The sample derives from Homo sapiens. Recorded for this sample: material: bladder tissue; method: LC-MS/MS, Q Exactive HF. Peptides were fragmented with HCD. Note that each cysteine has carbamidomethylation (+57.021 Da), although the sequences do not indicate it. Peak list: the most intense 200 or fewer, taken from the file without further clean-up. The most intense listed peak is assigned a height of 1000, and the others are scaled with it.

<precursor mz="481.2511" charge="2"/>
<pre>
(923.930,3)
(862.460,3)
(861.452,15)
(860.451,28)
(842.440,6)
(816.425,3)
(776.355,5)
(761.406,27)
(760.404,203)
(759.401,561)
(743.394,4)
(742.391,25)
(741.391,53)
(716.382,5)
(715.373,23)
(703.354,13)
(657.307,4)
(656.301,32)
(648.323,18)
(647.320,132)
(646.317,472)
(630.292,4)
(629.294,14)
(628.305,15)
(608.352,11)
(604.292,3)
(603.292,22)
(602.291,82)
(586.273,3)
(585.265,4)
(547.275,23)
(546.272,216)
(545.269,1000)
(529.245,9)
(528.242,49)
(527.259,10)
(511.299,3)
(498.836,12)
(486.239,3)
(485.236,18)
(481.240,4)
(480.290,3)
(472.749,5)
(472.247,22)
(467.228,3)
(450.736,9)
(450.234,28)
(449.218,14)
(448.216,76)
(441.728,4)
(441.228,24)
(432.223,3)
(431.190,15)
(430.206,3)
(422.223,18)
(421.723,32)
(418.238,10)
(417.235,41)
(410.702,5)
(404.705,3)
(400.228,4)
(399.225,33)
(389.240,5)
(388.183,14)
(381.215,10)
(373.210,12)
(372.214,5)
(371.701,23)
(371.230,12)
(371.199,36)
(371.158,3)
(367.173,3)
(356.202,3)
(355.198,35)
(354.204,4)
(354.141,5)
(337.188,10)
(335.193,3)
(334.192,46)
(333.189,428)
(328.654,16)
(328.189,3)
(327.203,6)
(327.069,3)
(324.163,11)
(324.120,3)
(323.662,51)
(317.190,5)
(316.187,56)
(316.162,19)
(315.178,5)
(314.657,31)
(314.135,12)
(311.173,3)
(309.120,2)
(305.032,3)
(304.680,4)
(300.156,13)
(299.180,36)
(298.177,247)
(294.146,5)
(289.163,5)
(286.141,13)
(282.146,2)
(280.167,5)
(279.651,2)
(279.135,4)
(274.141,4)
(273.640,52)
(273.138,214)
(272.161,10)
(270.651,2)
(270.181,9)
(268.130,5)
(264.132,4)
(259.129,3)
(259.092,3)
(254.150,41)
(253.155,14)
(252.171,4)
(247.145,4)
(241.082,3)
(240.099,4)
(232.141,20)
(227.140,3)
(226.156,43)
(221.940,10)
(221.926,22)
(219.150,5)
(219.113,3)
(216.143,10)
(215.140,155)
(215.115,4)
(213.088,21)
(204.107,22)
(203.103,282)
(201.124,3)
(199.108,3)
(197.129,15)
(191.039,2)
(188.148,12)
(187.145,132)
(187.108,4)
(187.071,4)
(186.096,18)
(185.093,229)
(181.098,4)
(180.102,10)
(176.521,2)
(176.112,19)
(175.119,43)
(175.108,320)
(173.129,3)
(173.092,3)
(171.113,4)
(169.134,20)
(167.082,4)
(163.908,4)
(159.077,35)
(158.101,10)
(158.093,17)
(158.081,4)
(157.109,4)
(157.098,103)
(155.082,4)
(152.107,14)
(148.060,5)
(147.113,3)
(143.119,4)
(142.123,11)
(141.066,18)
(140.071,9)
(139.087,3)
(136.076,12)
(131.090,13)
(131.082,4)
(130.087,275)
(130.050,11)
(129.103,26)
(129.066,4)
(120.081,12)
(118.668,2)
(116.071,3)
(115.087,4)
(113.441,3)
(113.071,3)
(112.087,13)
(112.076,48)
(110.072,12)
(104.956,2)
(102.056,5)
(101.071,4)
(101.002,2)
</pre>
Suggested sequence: TTLTPDTGR - near certain, 99%
Chemical formula: C39H68N12O16 | Error: +0.0 ppm | Matched intensity: 81% | Backbone bonds with an ion: 8 of 8 | Measured neutral mass: 960.488 Da | Residues whose order the peaks leave open: none
Marked peaks:
y1 175.119
y2 232.141
y3 333.189
y4 448.216
y5 545.269
y5^2 273.138
y6 646.317
y6^2 323.662
y7 759.401
y8 860.451
b2 203.103
b3 316.187
b4 417.235
y1-H2O 157.109
y1-NH3 158.093
y2-NH3 215.115
y3-H2O 315.178
y3-NH3 316.162
y4-H2O 430.206
y4-NH3 431.190
y5-H2O 527.259
y5-NH3 528.242
y5-H2O^2 264.132
y6-H2O 628.305
y6-NH3 629.294
y6-H2O^2 314.657
y7-H2O 741.391
y7-H2O^2 371.199
y8-H2O 842.440
y8-H2O^2 421.723
b2-H2O 185.093
b3-H2O 298.177
b4-H2O 399.225
a2 175.108
a4 389.240
prec-H2O^2 472.247
internal TG-CO 131.082
internal TG-H2O 141.066
internal TG 159.077
internal TP-CO 171.113
internal TP-H2O 181.098
internal TL-CO 187.145
internal TL-H2O 197.129
internal TP 199.108
internal PD 213.088
internal TL 215.140
internal TPD 314.135
internal PDTG 371.158
imm R-NH3 112.087
a2 iso1 176.112
b2-H2O iso1 186.096
internal TL-CO iso1 188.148
b2 iso1 204.107
internal TL iso1 216.143
y5^2 iso1 273.640
y5^2 iso2 274.141
b3-H2O iso1 299.180
b3 iso1 317.190
y6^2 iso1 324.163
y3 iso1 334.192
y3 iso2 335.193
y7-H2O^2 iso1 371.701
b4-H2O iso1 400.228
b4 iso1 418.238
y8-H2O^2 iso1 422.223
y4 iso1 449.218
prec-H2O^2 iso1 472.749
y5-NH3 iso1 529.245
y5 iso1 546.272
y5 iso2 547.275
y6-NH3 iso1 630.292
y6 iso1 647.320
y6 iso2 648.323
y7-H2O iso1 742.391
y7-H2O iso2 743.394
y7 iso1 760.404
y7 iso2 761.406
y8 iso1 861.452
y8 iso2 862.460